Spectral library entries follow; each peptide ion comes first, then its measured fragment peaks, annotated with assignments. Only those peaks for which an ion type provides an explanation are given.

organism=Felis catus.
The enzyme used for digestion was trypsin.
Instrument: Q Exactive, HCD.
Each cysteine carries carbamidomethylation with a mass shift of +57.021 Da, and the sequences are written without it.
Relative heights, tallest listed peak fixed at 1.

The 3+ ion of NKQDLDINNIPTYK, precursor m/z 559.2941
101.071;0.15 "imm. Q"
129.102;0.82 "y(1)-H2O"
130.086;0.18 "y(1)-NH3"
136.076;1.00 "imm. Y"
147.113;0.25 "y(1)"
181.097;0.13 "internal PT-H2O"
199.108;0.12 "internal PT"
200.139;0.09 "internal IN-CO"
201.123;0.27 "internal DL-CO"
226.119;0.16 "b(2)-NH3"
228.134;0.15 "internal IN"
229.095;0.05 "internal NN"
229.117;0.05 "internal DL"
243.145;0.05 "b(2)"
310.175;0.31 "y(2)"
411.223;0.06 "y(3)"
472.198;0.05 "internal QDLD"
486.229;0.13 "b(4)"
490.266;0.10 "y(4)-H2O"
508.276;0.93 "y(4)"
528.256;0.11 "b(9)++"
621.358;0.11 "y(5)"
714.339;0.41 "b(6)"
735.400;0.13 "y(6)"
827.422;0.05 "b(7)"
832.416;0.10 "y(7)-NH3"
849.440;0.16 "y(7)"
Confidence: confident

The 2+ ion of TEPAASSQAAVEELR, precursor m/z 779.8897
101.071;0.04 "imm. Q"
141.102;0.37 "internal PA-CO"
159.077;0.03 "internal AS"
169.097;0.65 "internal PA"
175.119;0.20 "y(1)"
203.103;0.46 "a(2)"
231.097;0.25 "b(2)"
240.134;0.63 "internal PAA"
288.203;0.21 "y(2)"
327.167;0.20 "internal PAAS"
399.188;0.03 "b(4)"
417.246;0.15 "y(3)"
470.223;0.03 "b(5)"
542.255;0.04 "internal PAASSQ"
546.292;0.21 "y(4)"
645.355;0.15 "y(5)"
655.833;0.15 "y(13)-H2O++"
664.845;1.00 "y(13)++"
716.389;0.29 "y(6)"
787.433;0.32 "y(7)"
915.491;0.19 "y(8)"
1002.521;0.42 "y(9)"
1089.555;0.65 "y(10)"
1160.591;0.46 "y(11)"
1231.620;0.17 "y(12)"
1328.674;0.23 "y(13)"
Confidence: confident